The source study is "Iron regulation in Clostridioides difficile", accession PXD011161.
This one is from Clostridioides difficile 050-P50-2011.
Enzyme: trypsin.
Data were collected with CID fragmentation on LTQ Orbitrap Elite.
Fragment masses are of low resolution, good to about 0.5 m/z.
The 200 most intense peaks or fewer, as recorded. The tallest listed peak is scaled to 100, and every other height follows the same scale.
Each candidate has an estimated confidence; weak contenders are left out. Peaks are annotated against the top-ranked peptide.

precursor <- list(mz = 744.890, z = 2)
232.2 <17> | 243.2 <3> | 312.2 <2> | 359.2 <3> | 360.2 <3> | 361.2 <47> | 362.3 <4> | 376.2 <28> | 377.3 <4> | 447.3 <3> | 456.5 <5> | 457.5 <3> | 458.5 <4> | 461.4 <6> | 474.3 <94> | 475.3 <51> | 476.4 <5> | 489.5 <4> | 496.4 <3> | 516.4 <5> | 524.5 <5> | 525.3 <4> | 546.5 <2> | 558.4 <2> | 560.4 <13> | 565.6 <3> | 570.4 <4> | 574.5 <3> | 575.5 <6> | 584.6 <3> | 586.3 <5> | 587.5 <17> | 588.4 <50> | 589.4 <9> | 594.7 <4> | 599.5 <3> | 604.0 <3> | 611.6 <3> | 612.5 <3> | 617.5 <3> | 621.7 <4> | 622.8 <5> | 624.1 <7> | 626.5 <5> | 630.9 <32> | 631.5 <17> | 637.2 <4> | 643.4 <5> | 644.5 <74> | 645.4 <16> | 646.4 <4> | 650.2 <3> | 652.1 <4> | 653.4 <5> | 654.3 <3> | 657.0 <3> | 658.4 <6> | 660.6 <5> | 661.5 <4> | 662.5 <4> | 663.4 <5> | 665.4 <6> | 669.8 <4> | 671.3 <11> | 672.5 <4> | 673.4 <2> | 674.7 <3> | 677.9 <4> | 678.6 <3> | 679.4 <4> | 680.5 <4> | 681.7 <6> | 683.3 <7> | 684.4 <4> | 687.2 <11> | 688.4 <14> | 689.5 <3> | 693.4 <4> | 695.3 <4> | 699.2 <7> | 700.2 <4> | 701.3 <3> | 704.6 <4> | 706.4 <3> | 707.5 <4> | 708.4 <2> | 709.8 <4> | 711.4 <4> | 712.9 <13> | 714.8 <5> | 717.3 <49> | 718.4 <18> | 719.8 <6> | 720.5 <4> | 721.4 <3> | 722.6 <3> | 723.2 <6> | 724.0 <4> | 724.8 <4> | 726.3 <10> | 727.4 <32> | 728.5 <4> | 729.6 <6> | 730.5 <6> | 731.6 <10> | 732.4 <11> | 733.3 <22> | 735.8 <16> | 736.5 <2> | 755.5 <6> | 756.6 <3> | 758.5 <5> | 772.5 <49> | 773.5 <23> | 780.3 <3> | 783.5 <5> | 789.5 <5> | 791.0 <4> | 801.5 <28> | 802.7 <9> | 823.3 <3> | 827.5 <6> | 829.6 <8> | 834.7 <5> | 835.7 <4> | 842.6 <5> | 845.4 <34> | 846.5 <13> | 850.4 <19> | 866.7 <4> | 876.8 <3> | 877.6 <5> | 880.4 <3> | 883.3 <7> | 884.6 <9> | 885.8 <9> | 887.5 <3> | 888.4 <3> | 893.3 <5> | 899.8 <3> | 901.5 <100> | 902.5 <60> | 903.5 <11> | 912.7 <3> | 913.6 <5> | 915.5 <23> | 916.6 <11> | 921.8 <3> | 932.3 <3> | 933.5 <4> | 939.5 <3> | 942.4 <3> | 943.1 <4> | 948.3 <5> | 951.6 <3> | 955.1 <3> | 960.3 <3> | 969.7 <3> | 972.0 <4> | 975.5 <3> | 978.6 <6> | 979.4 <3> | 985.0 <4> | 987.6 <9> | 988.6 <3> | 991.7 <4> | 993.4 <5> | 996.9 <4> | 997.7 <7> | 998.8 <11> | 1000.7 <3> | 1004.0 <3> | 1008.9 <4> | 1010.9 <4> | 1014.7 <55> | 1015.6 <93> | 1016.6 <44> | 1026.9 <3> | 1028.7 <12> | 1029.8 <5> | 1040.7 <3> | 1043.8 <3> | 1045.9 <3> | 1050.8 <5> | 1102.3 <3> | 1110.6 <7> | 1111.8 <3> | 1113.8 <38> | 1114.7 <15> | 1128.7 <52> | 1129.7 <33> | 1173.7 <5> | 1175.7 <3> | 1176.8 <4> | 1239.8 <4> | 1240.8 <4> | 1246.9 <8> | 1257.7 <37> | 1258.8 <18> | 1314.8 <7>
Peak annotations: 232.2 = y2+, 361.2 = y3+, 474.3 = y4+, 587.5 = y5+, 644.5 = y6+, 772.5 = y7+, 901.5 = y8+, 1014.7 = y9+, 1113.8 = y10+, 630.9 = y11++, 376.2 = b3+, 588.4 = b5+, 717.3 = b6+, 845.4 = b7+, 1015.6 = b9+, 1128.7 = b10+, 1257.7 = b11+, 1314.8 = b12+, 626.5 = y6-H2O+, 827.5 = b7-H2O+, 447.3 = a4+, 560.4 = a5+, 987.6 = a9+, 884.6 = b8-H2O+ or y8-NH3+, 735.8 = precursor-H2O++, 362.3 = y3+ isotope, 377.3 = b3+ isotope, 589.4 = b5+ isotope, 645.4 = y6+ isotope, 718.4 = b6+ isotope, 773.5 = y7+ isotope, 846.5 = b7+ isotope, 1016.6 = b9+ isotope, 1114.7 = y10+ isotope, 1129.7 = b10+ isotope, 1258.8 = b11+ isotope
Ranked matches:
- DLM(+15.99)VLEQGIIEGR (high, 99%)
PTMs: oxidation on M3 | Monoisotopic mass: 1487.7654 Da | Share of listed intensity explained: 54% | Cleavages seen: 11 of 12 | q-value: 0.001